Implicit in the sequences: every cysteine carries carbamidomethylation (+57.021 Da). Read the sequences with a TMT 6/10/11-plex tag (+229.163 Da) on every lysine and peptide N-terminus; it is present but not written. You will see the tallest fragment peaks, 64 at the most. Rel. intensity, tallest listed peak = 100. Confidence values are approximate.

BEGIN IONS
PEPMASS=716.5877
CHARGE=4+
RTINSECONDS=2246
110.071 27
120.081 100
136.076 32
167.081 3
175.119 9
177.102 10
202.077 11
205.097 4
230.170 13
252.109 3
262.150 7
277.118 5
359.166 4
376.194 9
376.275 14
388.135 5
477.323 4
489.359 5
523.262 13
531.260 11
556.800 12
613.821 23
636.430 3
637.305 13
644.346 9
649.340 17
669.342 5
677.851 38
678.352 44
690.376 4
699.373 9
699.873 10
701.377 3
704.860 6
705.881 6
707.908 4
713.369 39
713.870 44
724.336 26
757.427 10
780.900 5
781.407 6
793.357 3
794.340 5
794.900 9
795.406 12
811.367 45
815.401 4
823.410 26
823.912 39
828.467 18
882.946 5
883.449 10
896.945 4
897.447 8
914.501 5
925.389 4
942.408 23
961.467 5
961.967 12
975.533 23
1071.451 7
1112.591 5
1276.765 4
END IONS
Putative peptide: EGDILAFHNAGAYGFEMSSNFNSR
Reliability: confident
Alternative assignments: nothing close
Mods: only the fixed ones | Chemical formula: C123[13C]4H184N33[15N]O40S | Monoisotopic mass: 2862.3234 Da | Mass error: -0.6 ppm | Matched intensity: 84% | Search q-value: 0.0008 | Precursor neutral mass: 2862.322 Da
Fragment assignments: y1 = 175.119; y2 = 262.150; y3 = 376.194; y4 = 523.262; y5 = 637.305; y6 = 724.336; y7 = 811.367; y8 = 942.408; y9 = 1071.451; b3 = 531.260; b4 = 644.346; b5 = 757.427; b6 = 828.467; b7 = 975.533; b8 = 1112.591; b8^2 = 556.800; b9^2 = 613.821; b10^2 = 649.340; b11^2 = 677.851; b12^2 = 713.369; b13^2 = 794.900; b14^2 = 823.410; b15^2 = 896.945; b16^2 = 961.467; y3-17 = 359.166; y7-18 = 793.357; y7-17 = 794.340; y8-17 = 925.389; b11-17^2 = 669.342; b12-17^2 = 704.860; GF-28 internal = 177.102; GF internal = 205.097; HN internal = 252.109; FE internal = 277.118; immonium H = 110.071; immonium F = 120.081; immonium Y = 136.076; tag ion = 230.170; b11^2 M+1 = 678.352; b12^2 M+1 = 713.870; b13^2 M+1 = 795.406; b14^2 M+1 = 823.912

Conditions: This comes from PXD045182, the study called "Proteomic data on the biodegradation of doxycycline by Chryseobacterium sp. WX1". Taxon: Chryseobacterium sp. P567. Recorded for this sample: strain: WX1; material: cells; time: 24 h; medium: doxycycline degradation medium. The digesting enzyme was trypsin. The mass spectrometer used was Orbitrap Exploris 480, with HCD as the fragmentation method.